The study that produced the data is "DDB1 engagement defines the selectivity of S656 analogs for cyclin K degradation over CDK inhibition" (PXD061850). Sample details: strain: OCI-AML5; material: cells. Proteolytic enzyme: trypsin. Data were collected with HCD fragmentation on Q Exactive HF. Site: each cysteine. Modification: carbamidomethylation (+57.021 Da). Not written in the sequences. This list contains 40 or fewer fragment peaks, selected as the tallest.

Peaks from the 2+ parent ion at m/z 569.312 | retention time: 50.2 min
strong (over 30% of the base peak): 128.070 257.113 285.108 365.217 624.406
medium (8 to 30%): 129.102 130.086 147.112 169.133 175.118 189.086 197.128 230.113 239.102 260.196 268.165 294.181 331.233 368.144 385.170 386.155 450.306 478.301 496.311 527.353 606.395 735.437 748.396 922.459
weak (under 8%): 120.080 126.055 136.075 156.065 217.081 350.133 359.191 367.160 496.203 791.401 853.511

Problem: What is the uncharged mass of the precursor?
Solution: Applying (m/z − 1.00728) × 2 yields 1136.609 Da.

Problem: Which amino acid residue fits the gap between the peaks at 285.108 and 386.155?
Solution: The residue matching the gap of 101.047 is threonine (T), residue mass 101.048.

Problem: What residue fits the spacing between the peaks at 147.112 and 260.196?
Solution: Gap of 113.084 observed, consistent with residue mass 113.084 for leucine or isoleucine (L/I).

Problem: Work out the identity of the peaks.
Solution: 257.11: a2 | 624.41: y6 | 285.11: b2 | 128.07: a1 | 365.22: PPVA internal | 147.11: y1 | 527.35: y5 | 294.18: PPV internal | 129.10: y1-H2O | 478.30: PPVAL internal | 331.23: y3 | 268.17: PVA internal | 368.14: b3-H2O | 130.09: y1-NH3 | 386.16: b3 | 169.13: PV-CO internal | 230.11: TQ internal | 260.20: y2 | 197.13: PV internal | 735.44: y7-NH3 | 853.51: y8 | 156.07: b1 | 496.20: b4-H2O

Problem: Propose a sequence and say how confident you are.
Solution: [Delta:H(2)C(2)]-EETQPPVALK
Conf.: strong, 90%

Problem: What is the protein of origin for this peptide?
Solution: SERPINE1 mRNA-binding protein 1 (SERBP1, Q8NC51), residues 93 to 102.

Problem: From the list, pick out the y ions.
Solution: y1, y2, y3, y5, y6 and y8.

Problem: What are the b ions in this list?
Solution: b1, b2 and b3.

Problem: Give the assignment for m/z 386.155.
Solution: Peak m/z 386.155 -> b3: the first 3 residues (EET), charge 1+.